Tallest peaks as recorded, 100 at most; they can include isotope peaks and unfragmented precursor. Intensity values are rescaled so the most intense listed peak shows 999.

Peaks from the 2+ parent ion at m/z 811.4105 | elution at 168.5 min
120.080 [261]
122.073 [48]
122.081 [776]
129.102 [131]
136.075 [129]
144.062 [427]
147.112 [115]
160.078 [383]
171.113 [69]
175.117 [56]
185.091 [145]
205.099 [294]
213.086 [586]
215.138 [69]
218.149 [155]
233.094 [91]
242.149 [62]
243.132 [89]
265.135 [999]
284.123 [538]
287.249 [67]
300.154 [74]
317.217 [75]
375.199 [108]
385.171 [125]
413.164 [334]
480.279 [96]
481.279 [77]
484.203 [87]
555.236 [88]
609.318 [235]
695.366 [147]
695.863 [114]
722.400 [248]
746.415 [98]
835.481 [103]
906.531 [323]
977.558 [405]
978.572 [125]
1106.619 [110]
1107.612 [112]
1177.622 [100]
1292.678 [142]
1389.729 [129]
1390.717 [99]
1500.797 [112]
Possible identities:
- MTPDAEAALLEYVAK: 0.99
Theoretical neutral mass: 1620.8069 Da
Intensity explained: 47%
Order not shown by the fragments: M1-T2
Annotation: [(147.112, "y1+"), (218.149, "y2+"), (317.217, "y3+"), (480.279, "y4+"), (609.318, "y5+"), (722.400, "y6+"), (835.481, "y7+"), (906.531, "y8+"), (977.558, "y9+"), (1106.619, "y10+"), (1177.622, "y11+"), (1292.678, "y12+"), (1389.729, "y13+"), (695.366, "y13++"), (233.094, "b2+"), (129.102, "y1-H2O+"), (205.099, "a2+"), (284.123, "PDA internal"), (385.171, "TPDA internal"), (413.164, "PDAE internal"), (484.203, "PDAEA internal"), (555.236, "PDAEAA internal"), (136.075, "Y immonium"), (695.863, "y13++ iso1")]

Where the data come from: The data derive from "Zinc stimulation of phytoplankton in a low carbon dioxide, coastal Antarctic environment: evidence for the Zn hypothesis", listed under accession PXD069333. The sample: organism: marine phytoplankton community (marine metagenome); material: seawater particulate biomass on GFF filter; setting: coastal Antarctic surface ocean, shipboard incubation. Digest: trypsin. Recorded on Orbitrap Fusion.